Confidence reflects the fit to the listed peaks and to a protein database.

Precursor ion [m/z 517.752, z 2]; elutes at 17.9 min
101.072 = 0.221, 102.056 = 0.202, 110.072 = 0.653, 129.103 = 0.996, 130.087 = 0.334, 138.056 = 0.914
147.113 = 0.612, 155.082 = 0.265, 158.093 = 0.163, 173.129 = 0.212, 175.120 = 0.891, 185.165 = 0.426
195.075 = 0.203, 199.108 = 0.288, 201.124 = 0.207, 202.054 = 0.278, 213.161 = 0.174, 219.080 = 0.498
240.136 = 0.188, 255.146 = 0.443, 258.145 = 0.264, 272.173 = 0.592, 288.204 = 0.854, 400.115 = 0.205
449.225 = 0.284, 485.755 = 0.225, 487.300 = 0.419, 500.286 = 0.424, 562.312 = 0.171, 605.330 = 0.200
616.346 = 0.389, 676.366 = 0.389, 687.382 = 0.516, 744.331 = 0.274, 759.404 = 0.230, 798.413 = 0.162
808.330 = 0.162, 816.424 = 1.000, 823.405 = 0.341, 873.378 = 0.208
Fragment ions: 175.12 is y1, 288.20 is y2, 487.30 is y5, 616.35 is y6, 687.38 is y7, 816.42 is y8, 219.08 is b2, 158.09 is y1-17, 798.41 is y8-18, 155.08 is b2-64, 485.76 is p-64^2, 102.06 is imm E
Shortlist:
1. AM(+15.99)EAEAAGLR (99%)
Modified residues: oxidation on M2
Chemical formula: C41H71N13O16S
Monoisotopic mass: 1033.4862 Da
Matched intensity: 36%
Precursor neutral mass: 1033.489 Da
Residues the ladder does not order: A1-M2, A6-G8

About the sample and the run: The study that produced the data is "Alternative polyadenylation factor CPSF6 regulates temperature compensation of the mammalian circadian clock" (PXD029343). The origin of the sample is Homo sapiens. Recorded for this sample: strain: U-2 OS; material: cells. Digested with trypsin. Peptides were fragmented with HCD and the spectra were recorded on Q Exactive HF.